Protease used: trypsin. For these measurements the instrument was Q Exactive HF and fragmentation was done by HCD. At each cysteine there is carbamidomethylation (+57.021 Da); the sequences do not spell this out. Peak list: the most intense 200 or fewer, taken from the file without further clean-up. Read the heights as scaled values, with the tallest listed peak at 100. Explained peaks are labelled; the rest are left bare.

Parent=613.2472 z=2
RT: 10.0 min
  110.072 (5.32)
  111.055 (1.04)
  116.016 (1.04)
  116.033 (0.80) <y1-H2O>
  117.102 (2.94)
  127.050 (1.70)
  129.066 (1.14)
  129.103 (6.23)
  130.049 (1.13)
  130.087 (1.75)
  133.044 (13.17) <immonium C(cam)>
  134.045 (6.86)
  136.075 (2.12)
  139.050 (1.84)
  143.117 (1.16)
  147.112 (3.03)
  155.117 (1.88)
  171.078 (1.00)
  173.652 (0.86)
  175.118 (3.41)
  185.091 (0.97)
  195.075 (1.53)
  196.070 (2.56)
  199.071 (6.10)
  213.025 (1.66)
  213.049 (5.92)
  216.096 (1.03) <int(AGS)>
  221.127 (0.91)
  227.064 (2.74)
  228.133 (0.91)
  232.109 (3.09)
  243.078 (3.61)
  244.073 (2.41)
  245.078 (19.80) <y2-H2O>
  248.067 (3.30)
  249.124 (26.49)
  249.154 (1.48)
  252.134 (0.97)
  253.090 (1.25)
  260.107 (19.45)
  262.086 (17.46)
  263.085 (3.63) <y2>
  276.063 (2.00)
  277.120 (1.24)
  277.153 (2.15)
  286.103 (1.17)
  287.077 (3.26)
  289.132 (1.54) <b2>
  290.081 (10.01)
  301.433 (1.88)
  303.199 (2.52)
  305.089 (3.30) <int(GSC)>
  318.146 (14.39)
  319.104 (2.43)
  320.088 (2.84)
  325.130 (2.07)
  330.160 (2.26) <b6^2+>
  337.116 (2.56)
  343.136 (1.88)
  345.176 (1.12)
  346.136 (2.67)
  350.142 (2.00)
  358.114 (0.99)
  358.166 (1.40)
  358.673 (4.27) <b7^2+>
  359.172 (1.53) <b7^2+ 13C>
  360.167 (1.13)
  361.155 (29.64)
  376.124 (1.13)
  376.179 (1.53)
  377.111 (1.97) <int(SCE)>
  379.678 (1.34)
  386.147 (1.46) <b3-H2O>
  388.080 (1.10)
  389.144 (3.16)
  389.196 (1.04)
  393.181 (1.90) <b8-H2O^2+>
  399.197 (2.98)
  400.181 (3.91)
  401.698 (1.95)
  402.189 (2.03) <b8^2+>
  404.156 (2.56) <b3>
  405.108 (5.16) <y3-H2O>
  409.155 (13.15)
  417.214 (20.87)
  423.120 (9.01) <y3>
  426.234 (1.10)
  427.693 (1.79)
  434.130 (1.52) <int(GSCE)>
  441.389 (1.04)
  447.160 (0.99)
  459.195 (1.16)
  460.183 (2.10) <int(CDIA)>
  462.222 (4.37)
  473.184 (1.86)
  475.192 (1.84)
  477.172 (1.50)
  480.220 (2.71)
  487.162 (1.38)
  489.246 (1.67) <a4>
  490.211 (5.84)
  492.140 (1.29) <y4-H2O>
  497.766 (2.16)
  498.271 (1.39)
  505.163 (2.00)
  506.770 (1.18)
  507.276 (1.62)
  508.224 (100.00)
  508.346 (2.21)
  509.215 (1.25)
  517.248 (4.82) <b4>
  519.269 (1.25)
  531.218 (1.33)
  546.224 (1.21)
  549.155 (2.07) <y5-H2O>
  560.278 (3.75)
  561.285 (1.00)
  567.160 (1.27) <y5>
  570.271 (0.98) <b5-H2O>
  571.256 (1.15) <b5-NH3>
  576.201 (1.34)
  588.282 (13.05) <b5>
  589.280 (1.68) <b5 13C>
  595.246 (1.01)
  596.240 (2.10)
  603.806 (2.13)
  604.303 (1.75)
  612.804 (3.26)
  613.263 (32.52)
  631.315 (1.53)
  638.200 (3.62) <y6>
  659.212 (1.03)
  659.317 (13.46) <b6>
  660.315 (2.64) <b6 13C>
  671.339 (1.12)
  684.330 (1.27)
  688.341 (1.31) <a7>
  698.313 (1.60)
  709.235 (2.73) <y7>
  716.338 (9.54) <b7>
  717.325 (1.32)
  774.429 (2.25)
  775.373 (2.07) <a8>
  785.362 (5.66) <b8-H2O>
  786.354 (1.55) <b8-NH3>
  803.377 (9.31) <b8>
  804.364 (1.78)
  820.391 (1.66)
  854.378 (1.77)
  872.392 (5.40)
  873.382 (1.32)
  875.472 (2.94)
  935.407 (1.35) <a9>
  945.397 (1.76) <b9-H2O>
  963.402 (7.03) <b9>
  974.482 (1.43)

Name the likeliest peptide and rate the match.
KCDIAAGSCED
Estimated confidence: 99%

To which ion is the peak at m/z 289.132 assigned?
m/z 289.132, ion b2, the first 2 residues (KC), charge 1+.

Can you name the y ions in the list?
y2, y3, y5, y6 and y7.